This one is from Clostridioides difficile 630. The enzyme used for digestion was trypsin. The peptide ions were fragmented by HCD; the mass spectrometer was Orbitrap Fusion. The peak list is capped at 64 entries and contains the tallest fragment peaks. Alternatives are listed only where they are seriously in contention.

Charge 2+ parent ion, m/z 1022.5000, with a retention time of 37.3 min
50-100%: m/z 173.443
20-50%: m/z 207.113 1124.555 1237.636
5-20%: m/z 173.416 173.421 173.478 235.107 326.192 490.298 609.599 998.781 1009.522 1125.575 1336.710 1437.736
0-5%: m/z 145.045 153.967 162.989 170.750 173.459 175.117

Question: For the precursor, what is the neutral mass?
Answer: 2042.985 Da, obtained as 2 × (m/z − 1.00728).

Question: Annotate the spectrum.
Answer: y1 +R = 175.12, y4 +TLT = 490.30, y8 = 1009.52, y9 +D = 1124.56, y10 +I = 1237.64, y11 +V = 1336.71, y12 +T = 1437.74, b2 +SF = 235.11, a2 = 207.11

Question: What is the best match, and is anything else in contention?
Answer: SFEENTVIDNLEYTLTR 99%

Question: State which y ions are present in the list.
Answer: y1, y4, y8, y9, y10, y11 and y12.

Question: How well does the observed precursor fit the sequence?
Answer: The theoretical m/z is 1022.4971, which gives an error of +2.8 ppm.